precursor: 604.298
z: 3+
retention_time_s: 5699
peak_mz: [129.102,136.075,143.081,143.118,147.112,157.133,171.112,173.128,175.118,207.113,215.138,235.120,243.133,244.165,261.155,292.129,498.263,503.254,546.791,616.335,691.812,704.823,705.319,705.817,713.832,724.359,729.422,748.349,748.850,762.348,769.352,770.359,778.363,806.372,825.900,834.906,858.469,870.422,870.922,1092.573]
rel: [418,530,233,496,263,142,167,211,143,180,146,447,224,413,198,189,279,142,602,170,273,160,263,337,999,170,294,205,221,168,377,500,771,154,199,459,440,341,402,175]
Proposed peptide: YQLLAETMHLSYADR
Chance of being right: 60%
Runners-up: something else, probability 40%
Precursor neutral mass: 1809.872 Da
Peak labels:
  136.075 imm(Y)
  292.129 b2
  724.359 y6
  175.118 y1

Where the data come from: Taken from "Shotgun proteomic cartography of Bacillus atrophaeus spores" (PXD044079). The sample originates from Bacillus atrophaeus ATCC 9372. Conditions of this sample: strain: ATCC 9372; material: spores; extract: SDS-PAGE single band, trypsin digest. Protein digestion was performed with trypsin. Acquisition instrument: Q Exactive HF.